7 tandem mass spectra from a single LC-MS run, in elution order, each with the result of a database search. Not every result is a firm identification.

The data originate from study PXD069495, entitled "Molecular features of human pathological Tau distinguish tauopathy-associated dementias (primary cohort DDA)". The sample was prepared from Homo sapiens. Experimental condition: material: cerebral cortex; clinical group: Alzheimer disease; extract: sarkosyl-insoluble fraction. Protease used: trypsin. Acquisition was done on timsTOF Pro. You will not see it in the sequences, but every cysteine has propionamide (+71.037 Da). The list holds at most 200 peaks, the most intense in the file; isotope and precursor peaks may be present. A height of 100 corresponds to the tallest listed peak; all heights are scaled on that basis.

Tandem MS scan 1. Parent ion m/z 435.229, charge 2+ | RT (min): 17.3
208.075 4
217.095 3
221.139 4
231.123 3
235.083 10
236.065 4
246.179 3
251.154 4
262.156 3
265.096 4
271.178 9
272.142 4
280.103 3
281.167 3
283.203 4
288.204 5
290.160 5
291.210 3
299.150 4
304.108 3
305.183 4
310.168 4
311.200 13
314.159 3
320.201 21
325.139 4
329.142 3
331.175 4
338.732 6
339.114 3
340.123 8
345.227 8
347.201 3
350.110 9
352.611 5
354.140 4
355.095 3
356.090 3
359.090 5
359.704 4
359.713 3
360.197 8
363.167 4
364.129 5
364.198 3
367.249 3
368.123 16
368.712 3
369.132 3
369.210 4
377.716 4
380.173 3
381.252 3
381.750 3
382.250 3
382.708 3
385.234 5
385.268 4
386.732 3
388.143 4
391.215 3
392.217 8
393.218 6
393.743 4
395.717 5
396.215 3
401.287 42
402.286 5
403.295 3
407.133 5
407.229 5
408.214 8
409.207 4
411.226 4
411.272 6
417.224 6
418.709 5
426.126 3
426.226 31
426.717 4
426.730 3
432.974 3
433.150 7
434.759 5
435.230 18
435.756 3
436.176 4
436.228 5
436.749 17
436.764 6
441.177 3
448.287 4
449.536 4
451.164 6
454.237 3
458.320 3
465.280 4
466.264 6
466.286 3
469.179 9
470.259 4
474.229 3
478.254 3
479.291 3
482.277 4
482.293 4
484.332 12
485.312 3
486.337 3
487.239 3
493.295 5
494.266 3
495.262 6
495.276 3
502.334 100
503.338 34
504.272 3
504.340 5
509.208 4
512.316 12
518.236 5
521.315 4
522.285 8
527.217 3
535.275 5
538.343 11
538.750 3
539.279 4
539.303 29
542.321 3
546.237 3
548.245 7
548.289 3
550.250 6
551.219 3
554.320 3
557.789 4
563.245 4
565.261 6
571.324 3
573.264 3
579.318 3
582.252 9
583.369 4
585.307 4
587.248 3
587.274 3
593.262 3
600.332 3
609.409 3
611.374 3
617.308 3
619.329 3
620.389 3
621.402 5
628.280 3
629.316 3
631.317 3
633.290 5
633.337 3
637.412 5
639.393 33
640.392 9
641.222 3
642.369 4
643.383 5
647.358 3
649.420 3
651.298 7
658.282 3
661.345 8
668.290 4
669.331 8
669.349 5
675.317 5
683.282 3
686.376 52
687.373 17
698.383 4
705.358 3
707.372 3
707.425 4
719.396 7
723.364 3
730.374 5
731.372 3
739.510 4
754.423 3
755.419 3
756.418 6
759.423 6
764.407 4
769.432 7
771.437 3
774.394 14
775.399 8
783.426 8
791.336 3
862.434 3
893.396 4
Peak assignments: y2-NH3 (271.178) | y2 (288.204) | y5-H2O^2 (311.200) | y5^2 (320.201) | a3 (340.123) | b3-H2O (350.110) | internal DHT (354.140) | b3 (368.123) | y6-H2O^2 (368.712) | y6^2 (377.716) | y3 (401.287) | p-H2O^2 (426.226) | p-NH3^2 (426.717) | p-H2O^2+i (426.730) | p^2 (435.230) | b4-H2O (451.164) | internal HTLI (465.280) | y4-NH3 (485.312) | y4 (502.334) | y4+i (503.338) | y4+2i (504.340) | b5 (582.252) | y5 (639.393) | y5+i (640.392) | y6 (754.423) | y6+i (755.419)
Candidate: DDHTLIR
Probability: 0.95

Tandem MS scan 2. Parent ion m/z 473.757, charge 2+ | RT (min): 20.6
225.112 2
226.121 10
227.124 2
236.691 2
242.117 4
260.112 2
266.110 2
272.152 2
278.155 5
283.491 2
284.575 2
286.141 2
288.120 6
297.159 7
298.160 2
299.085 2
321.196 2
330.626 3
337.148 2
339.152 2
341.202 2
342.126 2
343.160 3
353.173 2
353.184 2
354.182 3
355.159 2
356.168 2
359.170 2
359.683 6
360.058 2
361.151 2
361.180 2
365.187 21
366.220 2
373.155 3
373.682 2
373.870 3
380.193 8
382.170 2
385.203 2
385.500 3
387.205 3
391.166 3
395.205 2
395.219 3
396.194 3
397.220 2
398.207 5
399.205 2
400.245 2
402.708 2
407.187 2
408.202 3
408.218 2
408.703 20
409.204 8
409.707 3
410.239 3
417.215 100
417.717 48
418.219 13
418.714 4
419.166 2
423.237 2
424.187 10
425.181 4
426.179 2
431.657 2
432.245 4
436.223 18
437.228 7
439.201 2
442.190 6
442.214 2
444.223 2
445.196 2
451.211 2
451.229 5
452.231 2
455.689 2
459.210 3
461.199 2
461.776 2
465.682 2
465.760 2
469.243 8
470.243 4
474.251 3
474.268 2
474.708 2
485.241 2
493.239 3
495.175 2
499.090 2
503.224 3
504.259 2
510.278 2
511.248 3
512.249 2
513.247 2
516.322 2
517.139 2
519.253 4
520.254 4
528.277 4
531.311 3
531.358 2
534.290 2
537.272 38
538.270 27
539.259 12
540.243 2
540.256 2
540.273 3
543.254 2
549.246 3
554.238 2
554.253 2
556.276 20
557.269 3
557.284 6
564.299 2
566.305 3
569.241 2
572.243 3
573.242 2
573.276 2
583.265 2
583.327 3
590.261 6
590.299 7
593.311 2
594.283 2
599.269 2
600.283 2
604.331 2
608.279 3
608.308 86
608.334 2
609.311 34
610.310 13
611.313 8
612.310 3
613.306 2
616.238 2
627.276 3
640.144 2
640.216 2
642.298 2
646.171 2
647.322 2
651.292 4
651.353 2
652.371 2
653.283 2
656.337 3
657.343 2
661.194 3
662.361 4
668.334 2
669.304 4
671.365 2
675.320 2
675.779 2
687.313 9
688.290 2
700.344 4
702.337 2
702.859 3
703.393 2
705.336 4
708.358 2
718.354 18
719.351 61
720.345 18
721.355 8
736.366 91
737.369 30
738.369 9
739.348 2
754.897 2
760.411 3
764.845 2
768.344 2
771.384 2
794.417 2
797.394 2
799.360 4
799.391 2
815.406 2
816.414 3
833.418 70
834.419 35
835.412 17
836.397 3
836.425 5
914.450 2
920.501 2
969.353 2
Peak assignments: internal PQ (226.121) | internal PQ+i (227.124) | y2 (278.155) | b3-H2O (321.196) | y7-H2O^2 (359.683) | y3 (365.187) | internal TASM (391.166) | internal PQAT (398.207) | y8-NH3^2 (408.703) | y8-NH3^2+i (409.204) | y8-NH3^2+2i (409.707) | b4 (410.239) | y8^2 (417.215) | y8^2+i (417.717) | y8^2+2i (418.219) | y4 (436.223) | y4+i (437.228) | internal PQATA (469.243) | internal PQATA+i (470.243) | y5 (537.272) | internal PQATAS (556.276) | internal PQATAS+i (557.284) | y6-H2O (590.299) | y6 (608.308) | y6+i (609.311) | y6+2i (610.310) | y6+3i (611.313) | b7-H2O (651.353) | y7-H2O (718.354) | y7 (736.366) | y7+i (737.369) | y7+2i (738.369) | y8-H2O (815.406) | y8 (833.418) | y8+i (834.419)
Candidate: IPQATASMK
Probability: 0.99

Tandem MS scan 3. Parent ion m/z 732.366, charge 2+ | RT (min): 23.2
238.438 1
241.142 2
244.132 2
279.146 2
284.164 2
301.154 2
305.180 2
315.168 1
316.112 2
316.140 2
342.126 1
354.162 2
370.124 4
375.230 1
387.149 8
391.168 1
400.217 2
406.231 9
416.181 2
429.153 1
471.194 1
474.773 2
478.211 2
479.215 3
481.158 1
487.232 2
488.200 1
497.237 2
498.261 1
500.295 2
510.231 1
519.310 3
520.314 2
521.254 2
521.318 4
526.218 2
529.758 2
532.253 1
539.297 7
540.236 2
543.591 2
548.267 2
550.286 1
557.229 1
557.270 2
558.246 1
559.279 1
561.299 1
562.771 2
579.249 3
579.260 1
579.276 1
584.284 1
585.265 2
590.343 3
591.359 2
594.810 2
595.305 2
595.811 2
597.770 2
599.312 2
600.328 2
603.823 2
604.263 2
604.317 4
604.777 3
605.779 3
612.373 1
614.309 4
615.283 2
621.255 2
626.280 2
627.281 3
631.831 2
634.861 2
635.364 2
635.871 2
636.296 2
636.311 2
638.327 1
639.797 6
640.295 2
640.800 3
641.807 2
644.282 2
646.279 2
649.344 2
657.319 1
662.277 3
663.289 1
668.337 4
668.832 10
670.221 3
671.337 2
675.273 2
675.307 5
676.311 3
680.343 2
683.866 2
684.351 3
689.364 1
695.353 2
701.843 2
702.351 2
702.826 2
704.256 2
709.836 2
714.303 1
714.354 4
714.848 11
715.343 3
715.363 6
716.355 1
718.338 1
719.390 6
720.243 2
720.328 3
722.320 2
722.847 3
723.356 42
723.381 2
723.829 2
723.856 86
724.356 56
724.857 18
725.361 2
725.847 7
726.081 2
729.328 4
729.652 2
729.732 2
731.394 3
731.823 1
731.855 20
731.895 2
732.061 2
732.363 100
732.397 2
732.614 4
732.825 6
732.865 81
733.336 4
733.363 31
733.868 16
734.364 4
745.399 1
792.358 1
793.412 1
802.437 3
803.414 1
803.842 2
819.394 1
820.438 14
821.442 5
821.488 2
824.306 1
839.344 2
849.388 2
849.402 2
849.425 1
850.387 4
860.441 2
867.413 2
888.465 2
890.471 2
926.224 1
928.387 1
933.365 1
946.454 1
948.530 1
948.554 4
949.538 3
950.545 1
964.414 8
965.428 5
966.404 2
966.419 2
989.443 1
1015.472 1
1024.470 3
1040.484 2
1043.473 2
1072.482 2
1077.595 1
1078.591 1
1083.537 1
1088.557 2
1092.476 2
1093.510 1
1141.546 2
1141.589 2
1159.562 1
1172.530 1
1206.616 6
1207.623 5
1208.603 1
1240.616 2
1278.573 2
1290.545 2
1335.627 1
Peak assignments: y3 (305.180) | b3-NH3 (370.124) | b3 (387.149) | y4 (406.231) | y9^2 (474.773) | y5 (519.310) | y5+i (520.314) | b9^2 (529.758) | y10^2 (539.297) | y6 (590.343) | y11-H2O^2 (594.810) | y11-NH3^2 (595.305) | y11-NH3^2+i (595.811) | y11^2 (603.823) | b11-NH3^2 (615.283) | b5-H2O (626.280) | b5 (644.282) | y12^2 (668.337) | y7-NH3 (702.351) | y7 (719.390) | p-H2O^2 (723.356) | p-NH3^2 (723.856) | p-NH3^2+i (724.356) | p-NH3^2+2i (724.857) | p-NH3^2+3i (725.361) | p^2 (732.363) | y8-H2O (802.437) | y8-NH3 (803.414) | y8 (820.438) | y8+i (821.442) | b8-NH3 (928.387) | y9 (948.554) | b9-H2O (1040.484) | y10 (1077.595) | y10+i (1078.591) | b10-H2O (1141.546) | b10 (1159.562) | y11 (1206.616) | y11+i (1207.623)
Candidate: QEEEKTEALTSAK
Probability: 0.99

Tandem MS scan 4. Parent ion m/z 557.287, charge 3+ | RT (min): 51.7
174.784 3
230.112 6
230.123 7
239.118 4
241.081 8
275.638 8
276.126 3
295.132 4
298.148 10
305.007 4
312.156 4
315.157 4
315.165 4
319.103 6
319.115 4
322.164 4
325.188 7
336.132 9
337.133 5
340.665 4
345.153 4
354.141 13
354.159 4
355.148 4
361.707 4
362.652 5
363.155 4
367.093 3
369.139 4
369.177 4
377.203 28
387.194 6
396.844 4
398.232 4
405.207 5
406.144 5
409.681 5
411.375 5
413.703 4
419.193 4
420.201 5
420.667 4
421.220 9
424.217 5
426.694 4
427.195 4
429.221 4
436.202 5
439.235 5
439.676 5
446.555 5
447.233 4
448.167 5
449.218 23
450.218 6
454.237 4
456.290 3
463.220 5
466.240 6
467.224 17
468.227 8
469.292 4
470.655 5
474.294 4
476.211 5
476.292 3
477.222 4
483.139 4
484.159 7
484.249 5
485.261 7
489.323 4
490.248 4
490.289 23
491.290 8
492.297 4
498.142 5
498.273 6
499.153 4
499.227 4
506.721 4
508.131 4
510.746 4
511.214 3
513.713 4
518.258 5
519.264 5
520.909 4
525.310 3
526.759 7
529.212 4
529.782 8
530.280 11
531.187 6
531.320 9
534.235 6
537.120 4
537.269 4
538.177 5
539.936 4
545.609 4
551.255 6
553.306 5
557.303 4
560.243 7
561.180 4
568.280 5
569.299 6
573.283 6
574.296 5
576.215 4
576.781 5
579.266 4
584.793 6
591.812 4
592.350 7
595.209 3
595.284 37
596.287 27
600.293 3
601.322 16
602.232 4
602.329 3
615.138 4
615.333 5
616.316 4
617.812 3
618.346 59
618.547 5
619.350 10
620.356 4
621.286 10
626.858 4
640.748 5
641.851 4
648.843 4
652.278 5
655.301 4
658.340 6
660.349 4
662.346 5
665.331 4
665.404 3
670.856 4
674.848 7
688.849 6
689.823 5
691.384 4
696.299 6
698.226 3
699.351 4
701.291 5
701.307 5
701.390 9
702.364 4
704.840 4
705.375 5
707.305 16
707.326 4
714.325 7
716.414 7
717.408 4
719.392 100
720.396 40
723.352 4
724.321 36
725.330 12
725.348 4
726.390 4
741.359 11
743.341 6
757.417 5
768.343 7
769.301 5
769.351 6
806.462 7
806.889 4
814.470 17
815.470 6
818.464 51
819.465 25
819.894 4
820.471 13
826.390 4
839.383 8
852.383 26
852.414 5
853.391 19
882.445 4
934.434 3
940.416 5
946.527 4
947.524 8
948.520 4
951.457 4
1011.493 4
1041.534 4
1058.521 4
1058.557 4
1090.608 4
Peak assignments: internal TQ (230.112) | b5^2 (298.148) | b3-H2O (336.132) | b3-H2O+i (337.133) | b3 (354.141) | b6-NH3^2 (354.159) | b3+i (355.148) | y3 (377.203) | b7^2 (426.694) | b4-H2O (449.218) | b4-H2O+i (450.218) | b4 (467.224) | b4+i (468.227) | y4 (490.289) | y4+i (491.290) | y4+2i (492.297) | b9^2 (526.759) | b5 (595.284) | b5+i (596.287) | y5-NH3 (601.322) | y5-NH3+i (602.329) | y5 (618.346) | y5+i (619.350) | y5+2i (620.356) | b12-H2O^2 (688.849) | y6-H2O (701.390) | y6-NH3 (702.364) | b6-NH3 (707.305) | y6 (719.392) | y6+i (720.396) | b6 (724.321) | b6+i (725.330) | y7 (818.464) | y7+i (819.465) | y7+2i (820.471) | b7 (852.383) | b7+i (853.391) | b8-NH3 (934.434) | y8 (946.527) | b8 (951.457) | y9-NH3 (1058.521)
Candidate: N(+0.98)HTLQEQVTQLTEK
Probability: 0.95

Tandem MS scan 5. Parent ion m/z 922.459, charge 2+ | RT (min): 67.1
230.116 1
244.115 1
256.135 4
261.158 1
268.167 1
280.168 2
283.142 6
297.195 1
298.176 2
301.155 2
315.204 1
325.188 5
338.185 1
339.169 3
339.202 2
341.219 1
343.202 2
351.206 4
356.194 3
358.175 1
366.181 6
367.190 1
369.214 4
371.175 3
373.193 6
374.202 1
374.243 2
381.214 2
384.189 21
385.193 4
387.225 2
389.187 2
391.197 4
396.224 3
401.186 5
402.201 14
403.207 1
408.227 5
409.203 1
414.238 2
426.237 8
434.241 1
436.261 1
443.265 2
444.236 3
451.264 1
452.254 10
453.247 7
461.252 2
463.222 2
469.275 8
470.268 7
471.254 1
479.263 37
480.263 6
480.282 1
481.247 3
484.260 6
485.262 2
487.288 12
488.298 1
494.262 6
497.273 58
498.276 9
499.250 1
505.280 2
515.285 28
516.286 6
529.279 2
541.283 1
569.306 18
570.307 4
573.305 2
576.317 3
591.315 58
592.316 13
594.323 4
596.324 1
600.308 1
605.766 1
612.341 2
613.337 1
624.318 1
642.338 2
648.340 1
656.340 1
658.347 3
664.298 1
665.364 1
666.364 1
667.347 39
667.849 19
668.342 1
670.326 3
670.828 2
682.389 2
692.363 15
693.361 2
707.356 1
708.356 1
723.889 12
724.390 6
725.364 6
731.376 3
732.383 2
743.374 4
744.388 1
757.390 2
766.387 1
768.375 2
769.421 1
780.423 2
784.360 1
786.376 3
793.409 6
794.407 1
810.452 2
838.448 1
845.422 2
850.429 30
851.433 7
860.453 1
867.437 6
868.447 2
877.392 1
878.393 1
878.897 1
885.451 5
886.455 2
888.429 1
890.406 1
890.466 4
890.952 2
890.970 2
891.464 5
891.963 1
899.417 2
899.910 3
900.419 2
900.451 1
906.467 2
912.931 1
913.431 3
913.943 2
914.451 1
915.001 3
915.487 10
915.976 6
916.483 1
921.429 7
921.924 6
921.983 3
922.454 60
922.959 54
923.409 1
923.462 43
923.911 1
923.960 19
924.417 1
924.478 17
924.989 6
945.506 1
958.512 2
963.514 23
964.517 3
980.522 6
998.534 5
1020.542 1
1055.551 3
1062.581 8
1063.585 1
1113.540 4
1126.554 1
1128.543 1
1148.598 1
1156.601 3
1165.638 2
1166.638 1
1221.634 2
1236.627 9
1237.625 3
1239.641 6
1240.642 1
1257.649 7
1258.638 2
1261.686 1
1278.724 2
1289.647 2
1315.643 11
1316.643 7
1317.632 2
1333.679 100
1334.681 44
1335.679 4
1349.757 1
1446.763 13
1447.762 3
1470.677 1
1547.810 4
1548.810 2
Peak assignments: nothing assigned
Candidate: unassigned

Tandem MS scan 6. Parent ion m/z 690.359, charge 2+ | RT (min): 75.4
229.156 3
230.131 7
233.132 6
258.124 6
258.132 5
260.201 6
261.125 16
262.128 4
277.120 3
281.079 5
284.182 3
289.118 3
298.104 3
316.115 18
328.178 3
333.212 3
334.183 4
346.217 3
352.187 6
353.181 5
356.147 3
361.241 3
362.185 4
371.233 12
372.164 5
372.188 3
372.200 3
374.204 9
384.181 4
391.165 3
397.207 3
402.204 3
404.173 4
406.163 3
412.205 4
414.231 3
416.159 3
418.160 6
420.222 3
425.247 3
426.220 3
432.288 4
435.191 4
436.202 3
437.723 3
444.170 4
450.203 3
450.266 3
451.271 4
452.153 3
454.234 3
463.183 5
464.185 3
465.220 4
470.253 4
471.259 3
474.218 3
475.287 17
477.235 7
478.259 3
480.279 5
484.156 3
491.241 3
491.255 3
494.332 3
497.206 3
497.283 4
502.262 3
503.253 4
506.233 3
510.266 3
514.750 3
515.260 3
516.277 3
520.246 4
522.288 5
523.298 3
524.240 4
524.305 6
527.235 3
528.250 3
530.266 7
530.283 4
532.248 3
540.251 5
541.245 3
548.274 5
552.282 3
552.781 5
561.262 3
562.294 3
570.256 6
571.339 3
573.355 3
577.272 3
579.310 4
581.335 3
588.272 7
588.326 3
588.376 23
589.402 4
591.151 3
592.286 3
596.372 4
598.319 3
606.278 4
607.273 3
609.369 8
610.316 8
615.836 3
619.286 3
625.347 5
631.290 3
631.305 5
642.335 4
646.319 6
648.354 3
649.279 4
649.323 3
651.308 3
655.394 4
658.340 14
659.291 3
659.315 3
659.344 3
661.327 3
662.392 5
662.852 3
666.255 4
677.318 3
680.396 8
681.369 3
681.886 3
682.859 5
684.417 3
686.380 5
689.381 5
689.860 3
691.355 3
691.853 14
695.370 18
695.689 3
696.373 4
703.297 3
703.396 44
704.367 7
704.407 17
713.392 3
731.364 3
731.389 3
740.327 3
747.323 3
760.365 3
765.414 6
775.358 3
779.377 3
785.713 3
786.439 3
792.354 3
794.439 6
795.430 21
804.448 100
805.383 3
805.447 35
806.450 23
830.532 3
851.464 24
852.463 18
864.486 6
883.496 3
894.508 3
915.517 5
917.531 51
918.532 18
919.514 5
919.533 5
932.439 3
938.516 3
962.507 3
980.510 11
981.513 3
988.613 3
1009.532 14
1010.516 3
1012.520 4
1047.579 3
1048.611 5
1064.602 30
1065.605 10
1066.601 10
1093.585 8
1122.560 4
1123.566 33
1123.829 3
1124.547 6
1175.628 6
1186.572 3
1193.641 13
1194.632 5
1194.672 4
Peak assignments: y2 (260.201) | b3-H2O (298.104) | b3 (316.115) | y3-NH3 (371.233) | internal EEF (406.163) | a4 (435.191) | y8-H2O^2 (450.266) | b4 (463.183) | b4+i (464.185) | y4 (475.287) | internal FLTD (477.235) | internal EFLT (491.255) | y5-NH3 (571.339) | y10-H2O^2 (588.326) | y5 (588.376) | a6 (649.323) | b6 (677.318) | y6-NH3 (686.380) | y6 (703.396) | y7-H2O (786.439) | y7 (804.448) | y7+i (805.447) | y7+2i (806.450) | y8 (917.531) | y8+i (918.532) | y8+2i (919.533) | y9-NH3 (1047.579) | y9 (1064.602) | y9+i (1065.605) | y9+2i (1066.601) | y10-H2O (1175.628) | y10 (1193.641)
Candidate: GEEFLTDLSQLK
Probability: 0.99

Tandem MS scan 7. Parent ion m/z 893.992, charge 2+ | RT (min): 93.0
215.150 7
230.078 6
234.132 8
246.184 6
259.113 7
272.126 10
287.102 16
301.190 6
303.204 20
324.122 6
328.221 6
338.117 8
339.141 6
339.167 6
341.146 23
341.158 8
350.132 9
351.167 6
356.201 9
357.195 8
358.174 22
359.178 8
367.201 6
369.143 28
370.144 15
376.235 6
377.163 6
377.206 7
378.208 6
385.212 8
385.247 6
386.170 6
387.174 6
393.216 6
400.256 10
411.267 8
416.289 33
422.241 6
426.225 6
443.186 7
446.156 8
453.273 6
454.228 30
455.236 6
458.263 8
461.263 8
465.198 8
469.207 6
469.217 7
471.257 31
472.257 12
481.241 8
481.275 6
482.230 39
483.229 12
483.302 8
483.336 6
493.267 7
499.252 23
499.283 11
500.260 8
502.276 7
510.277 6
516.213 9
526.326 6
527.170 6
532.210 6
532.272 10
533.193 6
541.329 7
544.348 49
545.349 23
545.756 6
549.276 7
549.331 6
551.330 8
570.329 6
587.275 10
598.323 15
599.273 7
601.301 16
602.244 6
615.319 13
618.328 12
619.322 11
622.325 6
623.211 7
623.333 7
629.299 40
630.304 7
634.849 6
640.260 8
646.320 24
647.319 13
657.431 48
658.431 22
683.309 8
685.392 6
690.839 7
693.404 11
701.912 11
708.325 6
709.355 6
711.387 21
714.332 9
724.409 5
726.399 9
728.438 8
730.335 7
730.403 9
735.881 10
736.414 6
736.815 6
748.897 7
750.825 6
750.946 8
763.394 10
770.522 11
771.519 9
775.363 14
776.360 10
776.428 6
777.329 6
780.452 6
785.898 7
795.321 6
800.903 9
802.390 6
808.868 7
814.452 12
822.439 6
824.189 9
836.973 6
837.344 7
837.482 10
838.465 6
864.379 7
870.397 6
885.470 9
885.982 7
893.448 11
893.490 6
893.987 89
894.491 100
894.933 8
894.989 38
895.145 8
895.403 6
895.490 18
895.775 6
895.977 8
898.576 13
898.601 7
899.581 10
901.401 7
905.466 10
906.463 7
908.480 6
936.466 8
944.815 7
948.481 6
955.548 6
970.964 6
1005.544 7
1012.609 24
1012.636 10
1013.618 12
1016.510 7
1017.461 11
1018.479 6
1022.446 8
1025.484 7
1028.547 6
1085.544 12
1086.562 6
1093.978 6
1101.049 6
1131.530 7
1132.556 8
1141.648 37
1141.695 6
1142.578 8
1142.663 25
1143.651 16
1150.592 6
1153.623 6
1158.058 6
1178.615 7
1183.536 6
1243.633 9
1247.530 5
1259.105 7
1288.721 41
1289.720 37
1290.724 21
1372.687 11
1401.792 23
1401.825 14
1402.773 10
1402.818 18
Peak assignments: b2 (230.078) | y2 (246.184) | internal N(+0.98)GV (272.126) | b3 (287.102) | y3 (303.204) | a4 (358.174) | a4+i (359.178) | b4-NH3 (369.143) | b4-NH3+i (370.144) | internal N(+0.98)GVL (385.212) | b4 (386.170) | y4 (416.289) | a5 (471.257) | a5+i (472.257) | b5-H2O (481.241) | b5-NH3 (482.230) | b5-NH3+i (483.229) | b5 (499.252) | b5+i (500.260) | y5 (544.348) | y5+i (545.349) | a6 (618.328) | b6-NH3 (629.299) | b6-NH3+i (630.304) | b6 (646.320) | b6+i (647.319) | y6 (657.431) | y6+i (658.431) | y13^2 (750.946) | y7 (770.522) | y7+i (771.519) | b7 (775.363) | b7+i (776.360) | y15^2 (836.973) | p-NH3^2 (885.470) | p^2 (893.987) | p^2+i (894.491) | p^2+2i (894.989) | p^2+3i (895.490) | y8 (898.576) | y8+i (899.581) | y9 (1012.609) | y9+i (1013.618) | b9 (1017.461) | y10 (1141.648) | b11 (1243.633) | y11 (1288.721) | y11+i (1289.720) | y11+2i (1290.724) | y12 (1401.825) | y12+i (1402.818)
Candidate: NN(+0.98)GVLFENQLLQIGVK
Probability: 0.90
Lower-ranked matches: N(+0.98)NGVLFENQLLQIGVK 0.05